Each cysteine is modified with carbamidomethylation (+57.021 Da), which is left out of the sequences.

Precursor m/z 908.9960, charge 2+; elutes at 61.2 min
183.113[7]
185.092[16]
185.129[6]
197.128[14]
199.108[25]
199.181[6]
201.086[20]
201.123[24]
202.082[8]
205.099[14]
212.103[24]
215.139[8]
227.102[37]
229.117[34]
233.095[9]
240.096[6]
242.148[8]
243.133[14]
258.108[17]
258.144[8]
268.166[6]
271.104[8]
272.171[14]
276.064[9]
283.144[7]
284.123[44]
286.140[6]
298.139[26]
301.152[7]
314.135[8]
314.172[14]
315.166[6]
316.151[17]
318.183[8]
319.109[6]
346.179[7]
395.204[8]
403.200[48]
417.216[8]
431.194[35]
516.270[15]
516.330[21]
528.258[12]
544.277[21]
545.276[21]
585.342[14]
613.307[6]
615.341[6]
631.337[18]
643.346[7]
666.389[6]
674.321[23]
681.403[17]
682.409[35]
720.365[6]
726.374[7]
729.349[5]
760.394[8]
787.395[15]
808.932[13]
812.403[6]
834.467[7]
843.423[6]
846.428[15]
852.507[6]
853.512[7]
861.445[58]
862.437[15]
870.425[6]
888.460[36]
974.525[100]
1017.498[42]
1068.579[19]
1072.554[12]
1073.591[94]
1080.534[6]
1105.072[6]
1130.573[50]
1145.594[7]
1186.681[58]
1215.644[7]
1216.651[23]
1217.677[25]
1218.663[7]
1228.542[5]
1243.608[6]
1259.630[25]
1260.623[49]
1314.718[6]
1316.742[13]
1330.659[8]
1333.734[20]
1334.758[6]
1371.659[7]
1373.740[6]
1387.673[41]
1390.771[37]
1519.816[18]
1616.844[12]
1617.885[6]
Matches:
1) LSPEGFLVLTEDRNVK [0.99]
Formula: C81H133N21O26; Mass error: +2.4 ppm; Matched intensity: 37%; Bonds covered: 10 of 15; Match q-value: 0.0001; Source protein: NAD-specific glutamate dehydrogenase (LMXM_15_1010, E9AQA0); Position in protein: 724-739; Species: Leishmania mexicana; Observed mass: 1815.977 Da; Order not shown by the fragments: L1-S2, E11-D12, R13-K16
Annotation: [(974.525, "y8"), (1073.591, "y9"), (1186.681, "y10"), (861.445, "y7"), (284.123, "internal PEG"), (1390.771, "y12"), (431.194, "internal PEGF"), (201.123, "b2"), (516.330, "y4"), (544.277, "internal PEGFL"), (1333.734, "y11"), (1519.816, "y13"), (585.342, "y10-17(2+)"), (808.932, "y14(2+)"), (1316.742, "y11-17"), (1616.844, "y14"), (318.183, "internal GFL"), (314.135, "internal SPE"), (760.394, "y6"), (726.374, "b7-18"), (643.346, "internal PEGFLV"), (183.113, "b2-18"), (843.423, "y7-18"), (613.307, "b6-18"), (1373.740, "y12-17")]
Probable second peptide in the scan: LDSLGAELETIEQQNR [z=2] - b2 229.117, b3 316.151, y4 545.276, y5 674.321, y8 1017.498, y9 1130.573, y10 1259.630, y11 1330.659, y12 1387.673

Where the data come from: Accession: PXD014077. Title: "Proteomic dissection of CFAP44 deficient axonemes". This sample is of Leishmania mexicana MHOM/GT/2001/U1103 origin. The sample: strain: MHOM/GT/2001/U1103 Cas9 T7; material: flagellar skeletons (axonemes) of promastigotes; genotype: parental (Cas9 T7); extract: detergent- and salt-insoluble flagellar skeleton fraction. The enzyme used for digestion was trypsin. The measurements used Q Exactive as the mass spectrometer and HCD for fragmentation.